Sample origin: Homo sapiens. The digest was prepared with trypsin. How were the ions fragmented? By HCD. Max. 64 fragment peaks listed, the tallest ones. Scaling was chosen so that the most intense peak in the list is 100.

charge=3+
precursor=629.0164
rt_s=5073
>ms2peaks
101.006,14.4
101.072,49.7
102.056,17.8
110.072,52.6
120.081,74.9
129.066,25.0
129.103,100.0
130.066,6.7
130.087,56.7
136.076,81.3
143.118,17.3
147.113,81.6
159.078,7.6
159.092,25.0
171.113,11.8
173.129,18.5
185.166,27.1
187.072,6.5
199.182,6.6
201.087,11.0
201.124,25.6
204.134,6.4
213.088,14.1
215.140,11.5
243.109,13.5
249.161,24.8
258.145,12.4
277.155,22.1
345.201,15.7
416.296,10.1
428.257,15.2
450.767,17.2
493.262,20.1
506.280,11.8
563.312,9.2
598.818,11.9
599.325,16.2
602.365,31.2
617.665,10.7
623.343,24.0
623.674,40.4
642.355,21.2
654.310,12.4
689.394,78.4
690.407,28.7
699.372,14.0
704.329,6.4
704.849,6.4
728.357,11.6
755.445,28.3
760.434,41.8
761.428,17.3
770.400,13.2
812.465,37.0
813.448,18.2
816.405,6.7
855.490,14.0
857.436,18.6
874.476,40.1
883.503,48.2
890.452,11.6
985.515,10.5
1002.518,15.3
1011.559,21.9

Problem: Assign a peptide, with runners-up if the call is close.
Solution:
#1 LSVRDALGAQNASGERIK - 0.99

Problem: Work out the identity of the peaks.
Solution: immonium Q at 101.072; immonium E at 102.056; internal GA at 129.066; y1-H2O at 129.103; y1-NH3 at 130.087; internal LG-CO at 143.118; y1 at 147.113; internal AS at 159.078; internal LG at 171.113; a2 at 173.129; internal DA at 187.072; b2 at 201.124; internal QN at 243.109; b5-H2O^2+ at 277.155; y6^2+ at 345.201; y3 at 416.296; y9-NH3^2+ at 493.262; b10^2+ at 506.280; b11^2+ at 563.312; b12^2+ at 598.818; b12^2+ isotope at 599.325; y5 at 602.365; prec-NH3^3+ at 623.343; prec-NH3^3+ isotope at 623.674; b6 at 642.355; y6 at 689.394; b7 at 755.445; y7 at 760.434; b8 at 812.465; y8 at 874.476; b9 at 883.503; y9-NH3 at 985.515; b10 at 1011.559

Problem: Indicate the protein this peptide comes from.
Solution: Asparaginyl-tRNA synthetase (NARS2, Q96I59), residues 28 to 45.

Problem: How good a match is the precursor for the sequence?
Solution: Theoretical m/z = 629.0132, thus error = +5.1 ppm.

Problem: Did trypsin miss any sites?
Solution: Number missed: 2, directly after R4 and R16.

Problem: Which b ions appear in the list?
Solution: b2, b6, b7, b8, b9, b10, b11 and b12.